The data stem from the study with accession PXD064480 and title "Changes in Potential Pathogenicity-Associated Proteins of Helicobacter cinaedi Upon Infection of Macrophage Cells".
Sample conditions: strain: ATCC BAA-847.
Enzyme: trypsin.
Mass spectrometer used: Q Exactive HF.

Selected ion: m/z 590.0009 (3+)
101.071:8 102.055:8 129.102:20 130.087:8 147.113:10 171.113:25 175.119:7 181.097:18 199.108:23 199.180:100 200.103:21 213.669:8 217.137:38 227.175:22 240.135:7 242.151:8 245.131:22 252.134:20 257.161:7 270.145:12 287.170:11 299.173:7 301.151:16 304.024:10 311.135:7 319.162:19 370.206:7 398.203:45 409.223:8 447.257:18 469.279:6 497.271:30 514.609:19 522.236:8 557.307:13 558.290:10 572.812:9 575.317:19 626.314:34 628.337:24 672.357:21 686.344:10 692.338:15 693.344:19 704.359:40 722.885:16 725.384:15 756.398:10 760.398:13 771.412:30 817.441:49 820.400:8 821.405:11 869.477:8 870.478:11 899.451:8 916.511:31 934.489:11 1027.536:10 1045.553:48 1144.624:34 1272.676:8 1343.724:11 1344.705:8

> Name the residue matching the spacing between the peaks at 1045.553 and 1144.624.
The match is valine (V): gap 99.071, residue mass 99.068.

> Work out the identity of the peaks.
101.071: imm Q; 102.055: imm E; 129.102: y1-H2O+; 130.087: y1-NH3+; 147.113: y1+; 171.113: int PT-CO; 181.097: int PT-H2O; 199.108: int PT; 199.180: a2+; 200.103: int AQ; 227.175: b2+; 252.134: int PTA-H2O; 257.161: int QK; 270.145: int PTA; 299.173: int AQV; 301.151: y3-H2O+; 319.162: y3+; 398.203: int PTAQ; 409.223: y7++; 447.257: y4+; 497.271: int PTAQV; 514.609: y14+++; 557.307: y5-H2O+; 558.290: y5-NH3+; 572.812: y10++; 575.317: y5+; 626.314: int PTAQVE; 628.337: y11-NH3++; 672.357: y12++; 686.344: y6-H2O+; 704.359: y6+; 722.885: y13++; 771.412: y14++; 817.441: y7+; 916.511: y8+; 1027.536: y9-H2O+; 1045.553: y9+; 1144.624: y10+; 1272.676: y11+; 1343.724: y12+

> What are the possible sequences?
  LLPTAQVEVLEQKGDK (99%)